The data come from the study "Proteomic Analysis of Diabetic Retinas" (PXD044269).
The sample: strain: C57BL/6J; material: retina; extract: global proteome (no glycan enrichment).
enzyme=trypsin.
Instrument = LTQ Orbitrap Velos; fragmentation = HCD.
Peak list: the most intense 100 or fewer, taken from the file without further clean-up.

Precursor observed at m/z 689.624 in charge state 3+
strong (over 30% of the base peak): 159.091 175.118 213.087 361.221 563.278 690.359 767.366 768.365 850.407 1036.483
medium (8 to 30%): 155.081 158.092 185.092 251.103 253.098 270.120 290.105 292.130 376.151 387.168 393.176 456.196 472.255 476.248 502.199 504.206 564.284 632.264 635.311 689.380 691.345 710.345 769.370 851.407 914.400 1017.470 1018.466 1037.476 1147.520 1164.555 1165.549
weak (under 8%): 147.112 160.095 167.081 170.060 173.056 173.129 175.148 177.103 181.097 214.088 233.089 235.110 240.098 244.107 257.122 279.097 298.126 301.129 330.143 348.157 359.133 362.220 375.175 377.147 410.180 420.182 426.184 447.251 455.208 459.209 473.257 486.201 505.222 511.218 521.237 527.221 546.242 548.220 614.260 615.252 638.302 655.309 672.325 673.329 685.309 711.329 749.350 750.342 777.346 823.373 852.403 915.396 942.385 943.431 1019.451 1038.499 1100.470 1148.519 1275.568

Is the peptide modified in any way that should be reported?
Yes, namely oxidation on M10.

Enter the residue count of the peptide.
It contains 17 residues.

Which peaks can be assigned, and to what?
* 175.118 = y1+
* 361.221 = y3+
* 476.248 = y4+
* 563.278 = y5+
* 710.345 = y6+
* 767.366 = y7+
* 914.400 = y8+
* 1100.470 = y9+
* 173.056 = b2+
* 158.092 = y1-NH3+
* 749.350 = y7-H2O+
* 750.342 = y7-NH3+
* 850.407 = y8-CH4SO+
* 1036.483 = y9-CH4SO+
* 292.130 = int. GFS
* 376.151 = int. DYP
* 504.206 = int. PDYQ
* 632.264 = int. PDYQQ
* 159.091 = immonium W
* 160.095 = immonium W iso1
* 564.284 = y5+ iso1
* 768.365 = y7+ iso1
* 769.370 = y7+ iso2
* 851.407 = y8-CH4SO+ iso1
* 852.403 = y8-CH4SO+ iso2
* 915.396 = y8+ iso1

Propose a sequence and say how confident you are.
  GDYPDYQQWM(ox)GFSDSVR 0.99

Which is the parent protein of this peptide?
Gamma-crystallin F (Crygf, Q9CXV3), residues 61 to 77 (not unique: other genes encoding it, 2).

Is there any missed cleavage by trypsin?
No.

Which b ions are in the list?
b2.